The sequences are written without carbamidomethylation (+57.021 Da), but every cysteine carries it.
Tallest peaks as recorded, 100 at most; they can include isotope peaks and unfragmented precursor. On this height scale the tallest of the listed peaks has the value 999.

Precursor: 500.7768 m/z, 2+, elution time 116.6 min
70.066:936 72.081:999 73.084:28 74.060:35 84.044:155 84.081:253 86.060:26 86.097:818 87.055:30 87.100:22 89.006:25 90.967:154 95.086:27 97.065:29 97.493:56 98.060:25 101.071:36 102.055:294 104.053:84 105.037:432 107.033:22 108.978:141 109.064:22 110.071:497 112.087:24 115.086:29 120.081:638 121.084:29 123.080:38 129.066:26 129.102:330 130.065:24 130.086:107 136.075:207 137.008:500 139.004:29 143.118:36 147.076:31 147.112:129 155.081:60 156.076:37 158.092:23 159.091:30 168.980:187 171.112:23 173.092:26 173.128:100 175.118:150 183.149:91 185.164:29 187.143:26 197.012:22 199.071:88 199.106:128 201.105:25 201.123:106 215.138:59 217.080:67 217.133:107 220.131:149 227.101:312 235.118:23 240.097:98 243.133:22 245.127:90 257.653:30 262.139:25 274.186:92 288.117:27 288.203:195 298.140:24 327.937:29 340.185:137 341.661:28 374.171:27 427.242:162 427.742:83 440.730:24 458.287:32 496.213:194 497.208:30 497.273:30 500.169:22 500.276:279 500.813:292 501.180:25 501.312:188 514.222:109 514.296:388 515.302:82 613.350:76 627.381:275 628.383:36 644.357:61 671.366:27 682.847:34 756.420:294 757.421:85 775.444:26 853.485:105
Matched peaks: immonium P 70.066; immonium E-H2O 84.044; immonium L/I 86.097; immonium L/I M+1 87.100; immonium E 102.055; immonium R-NH3 112.087; immonium F 120.081; immonium F M+1 121.084; y1-NH3 158.092; y1 175.118; a2 217.133; b2 245.127; y4++ 257.653; y2 288.203; internal-PEL 340.185; b3 374.171; y7++ 427.242; y7++ M+1 427.742; y4-NH3 497.273; y4 514.296; y4 M+1 515.302; y5 627.381; y5 M+1 628.383; y6 756.420; y6 M+1 757.421; y7 853.485
ID: FPELPEIR
Confidence: 99%
Modifications: none; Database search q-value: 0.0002; Neutral mass: 999.539 Da; Stretches of unproven order: P5-E6

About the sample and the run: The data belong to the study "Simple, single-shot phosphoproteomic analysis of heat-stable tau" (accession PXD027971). Organisms in this study: Macaca mulatta and Rattus norvegicus. Experimental condition: material: dorsolateral prefrontal cortex; time: 15.5 years of age; age group: young; extract: heat-stable fraction, total lysate (unenriched). Digestion was done with trypsin. Measurements were performed with Q Exactive as the instrument.